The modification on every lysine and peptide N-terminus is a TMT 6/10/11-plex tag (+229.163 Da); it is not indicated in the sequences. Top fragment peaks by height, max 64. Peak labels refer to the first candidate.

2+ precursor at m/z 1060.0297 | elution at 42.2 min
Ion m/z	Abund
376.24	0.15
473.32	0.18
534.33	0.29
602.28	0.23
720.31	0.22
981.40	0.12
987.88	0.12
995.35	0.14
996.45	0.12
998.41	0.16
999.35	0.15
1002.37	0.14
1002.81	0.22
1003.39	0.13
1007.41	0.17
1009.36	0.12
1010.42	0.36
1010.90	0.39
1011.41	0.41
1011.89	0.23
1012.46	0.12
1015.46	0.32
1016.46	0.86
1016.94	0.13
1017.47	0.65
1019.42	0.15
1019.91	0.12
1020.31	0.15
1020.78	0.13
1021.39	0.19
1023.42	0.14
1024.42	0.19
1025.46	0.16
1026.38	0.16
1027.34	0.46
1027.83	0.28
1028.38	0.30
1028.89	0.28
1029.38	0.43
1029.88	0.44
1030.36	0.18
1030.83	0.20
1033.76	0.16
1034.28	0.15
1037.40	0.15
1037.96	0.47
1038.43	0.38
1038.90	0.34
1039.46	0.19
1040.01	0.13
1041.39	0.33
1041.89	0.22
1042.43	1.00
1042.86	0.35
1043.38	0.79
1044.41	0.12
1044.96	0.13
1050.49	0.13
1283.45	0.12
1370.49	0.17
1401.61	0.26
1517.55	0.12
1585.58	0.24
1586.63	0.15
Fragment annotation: 376.24 [y1+]; 534.33 [y3+]; 1038.43 [y8+]; 1283.45 [y11+]; 1370.49 [y12+]; 1517.55 [y13+]; 473.32 [b3+]; 602.28 [b4+]; 1024.42 [b8+]; 1585.58 [b14+]; 1021.39 [y8-NH3+]; 1586.63 [b14+ iso1]
Sequences that fit:
1. SGVEFSTSGSSNTDTGK [0.85]
Monoisotopic mass: 2118.0483 Da
Precursor error: -1.6 ppm
Explained intensity: 15%
Bonds covered: 8 of 16
Source protein: Non-selective voltage-gated ion channel VDAC2 (VDAC2, P45880)
Protein positions: 48-64
Species: Homo sapiens
Termini: one end was not made by the enzyme
Residues whose order the peaks leave open: S1-V3, T7-S8, S10-D14, T15-G16

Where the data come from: Organism: Homo sapiens. Digestion enzyme: trypsin. Instrument = LTQ Orbitrap; fragmentation = CID. MS2 resolution: low (0.5 m/z tolerance).